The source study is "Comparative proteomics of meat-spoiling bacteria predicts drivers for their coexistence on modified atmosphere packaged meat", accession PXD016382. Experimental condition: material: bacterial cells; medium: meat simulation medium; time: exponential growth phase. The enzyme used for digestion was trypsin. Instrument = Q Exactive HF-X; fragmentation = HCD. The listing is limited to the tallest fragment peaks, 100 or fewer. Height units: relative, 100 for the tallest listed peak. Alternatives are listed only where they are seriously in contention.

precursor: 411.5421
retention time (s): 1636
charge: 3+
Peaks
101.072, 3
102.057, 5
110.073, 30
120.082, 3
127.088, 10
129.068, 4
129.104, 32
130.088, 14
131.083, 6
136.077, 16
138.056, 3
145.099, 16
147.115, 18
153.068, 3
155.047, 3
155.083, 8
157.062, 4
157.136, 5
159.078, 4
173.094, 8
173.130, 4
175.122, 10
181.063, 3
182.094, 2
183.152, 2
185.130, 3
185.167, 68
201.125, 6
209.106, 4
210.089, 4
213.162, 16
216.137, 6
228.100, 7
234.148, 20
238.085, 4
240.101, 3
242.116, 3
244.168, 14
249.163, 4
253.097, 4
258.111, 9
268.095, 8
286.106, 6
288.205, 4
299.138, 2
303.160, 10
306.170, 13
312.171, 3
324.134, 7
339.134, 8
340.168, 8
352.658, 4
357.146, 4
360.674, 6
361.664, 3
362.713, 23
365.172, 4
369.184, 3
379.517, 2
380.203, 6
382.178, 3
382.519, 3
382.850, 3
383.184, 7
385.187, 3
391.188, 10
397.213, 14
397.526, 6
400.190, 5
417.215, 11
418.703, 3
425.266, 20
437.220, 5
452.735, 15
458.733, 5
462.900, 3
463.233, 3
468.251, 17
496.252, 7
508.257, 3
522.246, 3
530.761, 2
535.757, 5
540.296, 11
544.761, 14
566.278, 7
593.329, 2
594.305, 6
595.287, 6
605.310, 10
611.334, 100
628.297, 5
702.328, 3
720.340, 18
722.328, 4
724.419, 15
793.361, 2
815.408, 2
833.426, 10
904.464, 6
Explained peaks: 147.115 is y1, 234.148 is y2, 397.213 is y3, 468.251 is y4, 605.310 is y5, 303.160 is y5^2, 720.340 is y6, 360.674 is y6^2, 833.426 is y7, 417.215 is y7^2, 904.464 is y8, 452.735 is y8^2, 496.252 is y9^2, 530.761 is y10^2, 566.278 is y11^2, 173.094 is b2, 242.116 is b3, 400.190 is b5, 628.297 is b7, 383.184 is b8^2, 418.703 is b9^2, 129.104 is y1-H2O, 130.088 is y1-NH3, 216.137 is y2-H2O, 702.328 is y6-H2O, 815.408 is y7-H2O, 522.246 is y10-NH3^2, 155.083 is b2-H2O, 382.178 is b5-H2O, 145.099 is a2, 210.089 is internal-AS(-h2o)S-H2O, 228.100 is internal-AS(-h2o)S, 299.138 is internal-AS(-h2o)SA, 324.134 is internal-DHA, 437.220 is internal-AIDH, 110.073 is H immonium, 136.077 is Y immonium
Candidate: TAS(-h2o)SAIDHAYSK
ID confidence: likely
Other contenders: TASS(-h2o)AIDHAYSK [unlikely]
Positional isomers that this scan does not fully resolve.
Protein's organism: Leuconostoc gelidum | Neutral mass: 1231.604 Da